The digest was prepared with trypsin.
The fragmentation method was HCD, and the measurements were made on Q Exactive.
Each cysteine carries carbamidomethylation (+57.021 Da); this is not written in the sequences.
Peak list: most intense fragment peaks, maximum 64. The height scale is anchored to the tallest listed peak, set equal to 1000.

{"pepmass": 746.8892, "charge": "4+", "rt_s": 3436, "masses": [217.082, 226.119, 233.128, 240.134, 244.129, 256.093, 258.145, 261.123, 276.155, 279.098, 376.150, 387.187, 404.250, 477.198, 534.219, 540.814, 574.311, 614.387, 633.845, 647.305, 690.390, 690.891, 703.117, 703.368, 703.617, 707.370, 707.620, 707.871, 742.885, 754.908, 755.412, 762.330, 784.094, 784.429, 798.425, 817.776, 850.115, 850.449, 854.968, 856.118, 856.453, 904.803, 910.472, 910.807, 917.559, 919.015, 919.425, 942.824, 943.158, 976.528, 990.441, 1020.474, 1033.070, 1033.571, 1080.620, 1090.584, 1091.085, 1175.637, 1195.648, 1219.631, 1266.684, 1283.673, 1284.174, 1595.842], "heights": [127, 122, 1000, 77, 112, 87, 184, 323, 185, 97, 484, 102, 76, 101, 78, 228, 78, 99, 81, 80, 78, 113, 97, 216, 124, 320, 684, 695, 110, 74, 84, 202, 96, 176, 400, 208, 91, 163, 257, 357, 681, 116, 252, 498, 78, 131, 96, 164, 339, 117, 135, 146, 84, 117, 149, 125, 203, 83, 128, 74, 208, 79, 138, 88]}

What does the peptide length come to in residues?
Its length is 26 residues.

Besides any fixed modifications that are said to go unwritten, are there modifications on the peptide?
Negative.

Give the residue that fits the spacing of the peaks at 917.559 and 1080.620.
Difference 163.061, in line with tyrosine (Y) (residue mass 163.063).

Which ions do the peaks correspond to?
276.155 (y2 +EK); 404.250 (y3 +K); 614.387 (y5 +PL); 917.559 (y7 +FR); 1080.620 (y8 +Y); 540.814 (y8^2); 1195.648 (y9 +D); 1266.684 (y10 +A); 633.845 (y10^2); 690.390 (y11^2 +I); 754.908 (y12^2 +E); 1595.842 (y13 +S); 798.425 (y13^2); 854.968 (y14^2 +L); 919.015 (y15^2 +K); 976.528 (y16^2 +D); 1033.070 (y17^2 +L); 1090.584 (y18^2 +D); 1175.637 (y20^2 +GL); 784.094 (y20^3); 817.776 (y21^3 +T); 1283.673 (y22^2 +D); 856.118 (y22^3); 910.472 (y23^3 +Y); 942.824 (y24^3 +P); 707.370 (y24^4); 534.219 (b5); 258.145 (y2-H2O); 376.150 (int. PYD); 387.187 (int. DTGL); 477.198 (int. TPYD); 647.305 (int. PYDTGL); 690.891 (y11^2 iso1); 707.620 (y24^4 iso1); 707.871 (y24^4 iso2); 755.412 (y12^2 iso1); 784.429 (y20^3 iso1); 856.453 (y22^3 iso1); 910.807 (y23^3 iso1); 943.158 (y24^3 iso1); 1033.571 (y17^2 iso1); 1091.085 (y18^2 iso1); 1284.174 (y22^2 iso1)

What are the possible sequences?
  GTPYDTGLDLDKLSEIADYFRPLKEK, probability 0.99